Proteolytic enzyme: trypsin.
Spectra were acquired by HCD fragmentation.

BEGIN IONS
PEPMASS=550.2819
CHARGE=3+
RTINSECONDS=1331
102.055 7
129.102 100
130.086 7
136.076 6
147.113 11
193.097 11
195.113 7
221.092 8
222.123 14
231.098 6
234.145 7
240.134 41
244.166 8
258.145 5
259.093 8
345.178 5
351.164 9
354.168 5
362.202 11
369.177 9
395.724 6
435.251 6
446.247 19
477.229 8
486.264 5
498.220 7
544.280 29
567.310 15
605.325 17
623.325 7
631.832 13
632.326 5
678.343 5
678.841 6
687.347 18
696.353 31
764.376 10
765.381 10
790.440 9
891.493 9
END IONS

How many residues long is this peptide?
Length: 14 residues.

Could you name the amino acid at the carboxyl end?
K (lysine).

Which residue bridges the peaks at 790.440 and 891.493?
A residue mass of 101.048, that of threonine (T), matches the observed gap of 101.053.

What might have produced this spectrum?
EKEELETGKKDQSK
Estimated confidence: 99%

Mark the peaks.
147.113 [y1], 234.145 [y2], 362.202 [y3], 477.229 [y4], 605.325 [y5], 790.440 [y7], 395.724 [y7 2+], 891.493 [y8], 446.247 [y8 2+], 567.310 [y10 2+], 631.832 [y11 2+], 696.353 [y12 2+], 258.145 [b2], 129.102 [y1-H2O], 130.086 [y1-NH3], 345.178 [y3-NH3], 687.347 [y12-H2O 2+], 240.134 [b2-H2O], 369.177 [b3-H2O], 498.220 [b4-H2O], 102.055 [a1], 544.280 [p-H2O 3+], 231.098 [int. ET], 259.093 [int. EE]

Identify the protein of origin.
Eukaryotic translation initiation factor 5B (EIF5B, O60841), residues 255 to 268.